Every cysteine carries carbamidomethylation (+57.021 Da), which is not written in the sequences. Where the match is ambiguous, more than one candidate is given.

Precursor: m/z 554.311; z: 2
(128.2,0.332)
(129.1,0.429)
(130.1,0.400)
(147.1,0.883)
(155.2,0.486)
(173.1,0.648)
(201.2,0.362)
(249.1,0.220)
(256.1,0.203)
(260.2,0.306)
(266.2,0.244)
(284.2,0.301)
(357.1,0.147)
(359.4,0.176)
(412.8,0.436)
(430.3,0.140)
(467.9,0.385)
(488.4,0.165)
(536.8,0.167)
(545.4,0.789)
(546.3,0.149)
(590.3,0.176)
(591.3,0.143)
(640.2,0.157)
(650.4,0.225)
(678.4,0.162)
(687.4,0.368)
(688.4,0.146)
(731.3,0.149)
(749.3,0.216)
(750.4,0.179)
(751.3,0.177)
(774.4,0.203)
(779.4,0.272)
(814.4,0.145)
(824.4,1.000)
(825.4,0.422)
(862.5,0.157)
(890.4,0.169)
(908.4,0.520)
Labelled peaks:
m/z 128.2: a1
m/z 129.1: y1-H2O
m/z 147.1: y1
m/z 256.1: a2
m/z 266.2: b2-H2O
m/z 284.2: b2
m/z 359.4: y3
m/z 412.8: y7^2+
m/z 488.4: y4
m/z 545.4: precursor-H2O^2+
m/z 687.4: y6
m/z 688.4: y6 iso1
m/z 731.3: b6-H2O
m/z 749.3: b6
m/z 824.4: y7
m/z 825.4: y7 iso1
m/z 862.5: b7
Hits: {"[+42.0106]-LQHAQELVK": "tentative, 45%"}
Measured neutral mass: 1106.607 Da

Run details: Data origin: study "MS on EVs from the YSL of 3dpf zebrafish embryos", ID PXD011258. The sample was taken from Danio rerio. Proteins were proteolysed with trypsin. Instrument: LTQ Orbitrap (fragmentation by HCD). Fragment m/z values are accurate only to about 0.5.